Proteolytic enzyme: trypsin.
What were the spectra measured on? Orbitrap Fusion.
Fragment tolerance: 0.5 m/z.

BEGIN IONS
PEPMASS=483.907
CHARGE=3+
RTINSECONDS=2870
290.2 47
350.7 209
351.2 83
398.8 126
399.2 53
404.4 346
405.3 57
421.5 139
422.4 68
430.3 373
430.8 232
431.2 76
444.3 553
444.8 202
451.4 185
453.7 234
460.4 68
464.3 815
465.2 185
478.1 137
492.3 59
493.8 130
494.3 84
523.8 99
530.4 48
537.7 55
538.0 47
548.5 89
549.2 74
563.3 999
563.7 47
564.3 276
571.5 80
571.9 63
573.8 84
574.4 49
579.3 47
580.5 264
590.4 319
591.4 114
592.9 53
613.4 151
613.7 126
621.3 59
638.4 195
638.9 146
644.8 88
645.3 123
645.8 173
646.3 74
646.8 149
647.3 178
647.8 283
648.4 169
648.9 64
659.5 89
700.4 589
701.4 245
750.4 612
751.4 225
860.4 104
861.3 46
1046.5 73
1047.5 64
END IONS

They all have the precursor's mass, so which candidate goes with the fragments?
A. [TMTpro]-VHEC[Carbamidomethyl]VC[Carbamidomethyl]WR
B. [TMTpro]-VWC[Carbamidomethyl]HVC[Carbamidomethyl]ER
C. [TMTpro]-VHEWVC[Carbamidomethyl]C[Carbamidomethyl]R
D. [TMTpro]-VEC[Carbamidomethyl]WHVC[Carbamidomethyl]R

(B)
Series b and y, matched ions: 5 for A, 15 for B, 5 for C and 5 for D.

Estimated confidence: 0.99
Identified fragments: 464.3 is y3, 563.3 is y4, 700.4 is y5, 350.7 is y5^2, 860.4 is y6, 430.8 is y6^2, 1046.5 is y7, 523.8 is y7^2, 404.4 is b1, 590.4 is b2, 750.4 is b3, 444.3 is b4^2, 493.8 is b5^2, 573.8 is b6^2, 638.4 is b7^2, 478.1 is p-H2O^3, 405.3 is b1 iso1, 465.2 is y3 iso1, 591.4 is b2 iso1, 701.4 is y5 iso1, 751.4 is b3 iso1, 861.3 is y6 iso1